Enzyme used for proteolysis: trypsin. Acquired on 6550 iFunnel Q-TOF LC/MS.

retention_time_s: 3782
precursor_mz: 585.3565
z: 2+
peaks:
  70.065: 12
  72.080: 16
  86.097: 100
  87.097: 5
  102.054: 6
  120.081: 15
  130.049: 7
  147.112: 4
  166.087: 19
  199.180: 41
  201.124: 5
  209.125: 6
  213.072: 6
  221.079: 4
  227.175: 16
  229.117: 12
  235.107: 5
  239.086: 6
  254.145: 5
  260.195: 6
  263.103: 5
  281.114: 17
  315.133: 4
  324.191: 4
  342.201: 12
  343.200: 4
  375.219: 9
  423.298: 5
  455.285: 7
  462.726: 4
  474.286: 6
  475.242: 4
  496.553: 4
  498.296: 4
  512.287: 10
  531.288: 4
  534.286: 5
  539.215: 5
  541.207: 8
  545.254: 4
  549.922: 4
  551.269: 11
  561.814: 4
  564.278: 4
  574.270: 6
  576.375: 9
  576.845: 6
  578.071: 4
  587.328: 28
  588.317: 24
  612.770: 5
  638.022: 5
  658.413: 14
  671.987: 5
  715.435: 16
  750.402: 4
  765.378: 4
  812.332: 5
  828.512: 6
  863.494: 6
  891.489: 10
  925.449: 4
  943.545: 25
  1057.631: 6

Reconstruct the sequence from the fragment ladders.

Taking the precursor at m/z 585.3565 with its charge of 2+, we get a neutral mass of 1168.698 Da.

y-ion series, C-terminus onward, starting at 19.018 (water plus a proton):
y1 147.112: +128.094 = K
y2 260.195: +113.083 = L/I
y3 375.219: +115.024 = D
y ion 658.413: +283.194 = a gap of unknown composition
y ion 715.435: +57.022 = G
y ion 828.512: +113.077 = L/I
y ion 943.545: +115.033 = D
Delta mass, final y ion to intact peptide (MH+): 226.16 = perhaps L/I + L/I

Reading the b ions from the N-terminus, with a proton (1.007) as the start:
b2 227.175: +226.168 = perhaps L/I + L/I
b3 342.201: +115.026 = D
b4 455.285: +113.084 = L/I

Result: {226.168}DLG{283.194}DLK, incomplete where a mass is shown. Read L as L or I.

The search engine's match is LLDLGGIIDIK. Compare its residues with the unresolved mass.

LL weighs 226.168, for the gap of 226.168.
GII weighs 283.190, for the gap of 283.194.
Calculated mass 1168.707 Da; observed 1168.698 Da.

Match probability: 99%
Marked peaks: 86.097 L/I immonium | 147.112 y1 | 199.180 a2 | 201.124 int(LD-CO) | 227.175 b2 | 229.117 int(LD) | 260.195 y2 | 324.191 b3-H2O | 342.201 b3 | 375.219 y3 | 455.285 b4 | 576.845 precursor-NH3++ | 658.413 y6 | 715.435 y7 | 828.512 y8 | 943.545 y9